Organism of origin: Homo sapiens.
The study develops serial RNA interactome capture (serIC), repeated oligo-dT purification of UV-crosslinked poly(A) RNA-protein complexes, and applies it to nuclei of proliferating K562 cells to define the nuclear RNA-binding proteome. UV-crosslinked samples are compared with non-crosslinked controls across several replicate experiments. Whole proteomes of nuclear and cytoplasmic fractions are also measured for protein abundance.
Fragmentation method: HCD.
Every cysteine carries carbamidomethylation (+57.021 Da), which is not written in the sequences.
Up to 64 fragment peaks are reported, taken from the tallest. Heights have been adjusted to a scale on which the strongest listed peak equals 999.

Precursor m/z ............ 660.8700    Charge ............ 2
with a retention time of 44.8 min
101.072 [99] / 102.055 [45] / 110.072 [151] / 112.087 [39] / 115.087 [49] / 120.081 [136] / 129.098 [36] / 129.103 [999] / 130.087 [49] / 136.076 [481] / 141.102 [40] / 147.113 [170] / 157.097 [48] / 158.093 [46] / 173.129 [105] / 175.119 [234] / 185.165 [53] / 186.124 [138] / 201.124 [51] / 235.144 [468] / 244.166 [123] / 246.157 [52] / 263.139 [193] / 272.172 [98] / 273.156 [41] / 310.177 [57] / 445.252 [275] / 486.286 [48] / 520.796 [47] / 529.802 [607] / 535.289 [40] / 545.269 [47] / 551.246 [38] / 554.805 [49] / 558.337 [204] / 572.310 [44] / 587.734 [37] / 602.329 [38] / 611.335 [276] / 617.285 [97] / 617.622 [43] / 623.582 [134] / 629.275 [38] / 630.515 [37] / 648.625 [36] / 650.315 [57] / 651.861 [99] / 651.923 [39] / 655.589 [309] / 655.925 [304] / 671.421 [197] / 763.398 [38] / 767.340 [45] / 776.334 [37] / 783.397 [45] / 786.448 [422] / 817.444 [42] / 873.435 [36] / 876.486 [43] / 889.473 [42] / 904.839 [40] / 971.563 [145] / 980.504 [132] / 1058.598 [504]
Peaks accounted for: 101.072 immonium Q | 112.087 immonium R-NH3 | 136.076 immonium Y | 158.093 y1-NH3 | 175.119 y1 | 186.124 int. GK | 235.144 a2 | 246.157 y2 | 263.139 b2 | 273.156 int. SGK | 445.252 y4 | 486.286 y9^2 | 520.796 y10-H2O^2 | 529.802 y10^2 | 535.289 b5 | 558.337 y5 | 602.329 y11-H2O^2 | 611.335 y11^2 | 650.315 b6 | 651.861 p-H2O^2 | 671.421 y6 | 763.398 b7 | 786.448 y7 | 876.486 b8 | 971.563 y9 | 1058.598 y10
Plausible peptides: {"VYSGKDLIAQAR": "99%"}
Formula: C58H97N17O18 | Error: +4.3 ppm | Matched intensity: 55% | Backbone bonds with an ion: 9 of 11 | From protein: Nucleolar RNA helicase 2 (DDX21, Q9NR30) | Protein positions: 220-231 | Organism: Homo sapiens | Measured neutral mass: 1319.725 Da | Order taken from the database: G4-K5, A9-Q10